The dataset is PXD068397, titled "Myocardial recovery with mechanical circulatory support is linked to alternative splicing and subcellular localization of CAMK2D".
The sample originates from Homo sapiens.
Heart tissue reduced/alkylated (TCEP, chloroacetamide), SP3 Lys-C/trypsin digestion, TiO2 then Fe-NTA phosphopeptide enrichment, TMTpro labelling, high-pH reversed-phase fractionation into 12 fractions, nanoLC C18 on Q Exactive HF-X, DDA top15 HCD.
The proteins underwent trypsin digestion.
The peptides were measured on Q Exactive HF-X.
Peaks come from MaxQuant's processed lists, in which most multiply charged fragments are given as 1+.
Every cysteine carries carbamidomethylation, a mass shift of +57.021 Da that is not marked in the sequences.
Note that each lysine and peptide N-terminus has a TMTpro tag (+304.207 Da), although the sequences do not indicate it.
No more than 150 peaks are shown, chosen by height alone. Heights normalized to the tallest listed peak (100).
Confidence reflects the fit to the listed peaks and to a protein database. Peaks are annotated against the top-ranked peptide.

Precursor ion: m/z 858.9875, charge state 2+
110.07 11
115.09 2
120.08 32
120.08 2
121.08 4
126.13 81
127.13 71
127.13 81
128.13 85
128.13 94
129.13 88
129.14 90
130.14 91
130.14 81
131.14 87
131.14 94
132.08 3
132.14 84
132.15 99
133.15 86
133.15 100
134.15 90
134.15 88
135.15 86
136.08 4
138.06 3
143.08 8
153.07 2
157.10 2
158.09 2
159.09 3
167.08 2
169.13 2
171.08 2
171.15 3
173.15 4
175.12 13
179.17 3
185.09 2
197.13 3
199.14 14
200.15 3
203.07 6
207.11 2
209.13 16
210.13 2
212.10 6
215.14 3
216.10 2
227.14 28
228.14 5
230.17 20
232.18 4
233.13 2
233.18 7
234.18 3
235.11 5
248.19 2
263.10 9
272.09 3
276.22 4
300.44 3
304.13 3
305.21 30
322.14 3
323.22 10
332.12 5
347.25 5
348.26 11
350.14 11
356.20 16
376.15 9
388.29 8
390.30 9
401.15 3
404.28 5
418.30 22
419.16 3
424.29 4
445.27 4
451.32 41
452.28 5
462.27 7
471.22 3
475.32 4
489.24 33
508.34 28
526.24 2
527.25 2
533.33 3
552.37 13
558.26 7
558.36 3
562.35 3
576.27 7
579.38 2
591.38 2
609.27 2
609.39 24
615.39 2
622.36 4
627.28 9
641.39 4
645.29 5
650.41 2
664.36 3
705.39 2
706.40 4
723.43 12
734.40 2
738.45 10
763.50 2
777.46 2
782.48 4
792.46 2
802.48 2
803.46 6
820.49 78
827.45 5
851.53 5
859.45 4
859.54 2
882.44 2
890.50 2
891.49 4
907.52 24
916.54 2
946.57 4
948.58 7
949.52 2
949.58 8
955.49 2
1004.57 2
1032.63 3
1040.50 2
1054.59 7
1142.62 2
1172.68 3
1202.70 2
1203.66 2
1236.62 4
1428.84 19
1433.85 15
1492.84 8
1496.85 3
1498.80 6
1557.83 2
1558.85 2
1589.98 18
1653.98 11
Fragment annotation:
* 451.32 = y1
* 552.37 = y2
* 738.45 = y3
* 851.53 = y4
* 948.58 = y5
* 418.30 = b1
* 475.32 = b2
* 622.36 = b3
* 558.36 = b3-64
* 705.39 = b4-64
* 390.30 = a1
* 159.09 = Imm-W
* 305.21 = intact tag
* 126.13 = reporter ion
* 127.13 = reporter ion
* 127.13 = reporter ion
* 128.13 = reporter ion
* 128.13 = reporter ion
* 129.13 = reporter ion
* 129.14 = reporter ion
* 130.14 = reporter ion
* 130.14 = reporter ion
* 131.14 = reporter ion
* 131.14 = reporter ion
* 132.14 = reporter ion
* 132.15 = reporter ion
* 133.15 = reporter ion
* 133.15 = reporter ion
* 134.15 = reporter ion
* 134.15 = reporter ion
* 135.15 = reporter ion
* 949.58 = y5 13C
Best candidate: LGM[+15.9949]M[+15.9949]PLWTK, 90%
Modified residues: oxidation on M3 and oxidation on M4
Formula: C66[13C]14H131N13[15N]4O19S2
Calculated mass: 1715.9600 Da
Mass error: +0.3 ppm
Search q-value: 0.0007
Taxon: Homo sapiens
Precursor neutral mass: 1715.960 Da
Residues the ladder does not order: none